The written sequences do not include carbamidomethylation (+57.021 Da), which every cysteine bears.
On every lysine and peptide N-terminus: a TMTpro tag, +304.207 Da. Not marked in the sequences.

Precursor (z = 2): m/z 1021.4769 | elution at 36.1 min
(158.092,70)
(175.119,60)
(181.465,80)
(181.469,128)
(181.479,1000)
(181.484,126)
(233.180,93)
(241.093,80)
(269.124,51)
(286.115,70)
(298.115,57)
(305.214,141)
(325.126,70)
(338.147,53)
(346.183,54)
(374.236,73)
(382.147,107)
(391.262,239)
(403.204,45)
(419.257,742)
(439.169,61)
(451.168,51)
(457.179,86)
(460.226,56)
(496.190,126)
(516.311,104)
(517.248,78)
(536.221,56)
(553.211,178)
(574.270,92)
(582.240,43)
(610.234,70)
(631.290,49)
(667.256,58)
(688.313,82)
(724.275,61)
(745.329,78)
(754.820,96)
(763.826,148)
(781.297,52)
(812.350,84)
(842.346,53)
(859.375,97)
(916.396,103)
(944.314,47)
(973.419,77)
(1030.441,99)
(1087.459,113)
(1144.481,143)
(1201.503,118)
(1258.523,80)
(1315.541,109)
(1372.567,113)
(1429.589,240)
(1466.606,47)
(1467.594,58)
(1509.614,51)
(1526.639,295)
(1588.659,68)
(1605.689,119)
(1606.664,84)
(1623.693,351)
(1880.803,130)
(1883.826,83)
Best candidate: NPPGGGGGGGGGGGGGGGGGGGGGGR
Confidence: 99%
Could also be: n/a
Modifications: only the fixed ones | Formula: C72[13C]7H125N31[15N]2O31 | Error: -0.1 ppm | Share of listed intensity explained: 56% | Bonds covered: 22 of 25 | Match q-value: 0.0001 | Taxon: Mus musculus | Measured neutral mass: 2040.939 Da | Order not fixed by the main ion series: none
Fragment ions: 158.09: y1-NH3; 175.12: y1; 269.12: int(PGGG); 305.21: cleaved tag; 346.18: y4; 391.26: a1; 403.20: y5; 419.26: b1; 460.23: y6; 516.31: b2; 517.25: y7; 574.27: y8; 631.29: y9; 688.31: y10; 745.33: y11; 763.83: y24++; 812.35: y25++; 842.35: y13-NH3; 859.38: y13; 916.40: y14; 973.42: y15; 1030.44: y16; 1087.46: y17; 1144.48: y18; 1201.50: y19; 1258.52: y20; 1315.54: y21; 1372.57: y22; 1429.59: y23; 1509.61: y24-NH3; 1526.64: y24; 1606.66: y25-NH3; 1623.69: y25

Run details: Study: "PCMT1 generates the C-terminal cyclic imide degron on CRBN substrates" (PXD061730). Organisms in this study: Homo sapiens and Mus musculus. Digestion protease: trypsin. Fragmentation by HCD; spectra measured on Orbitrap Eclipse.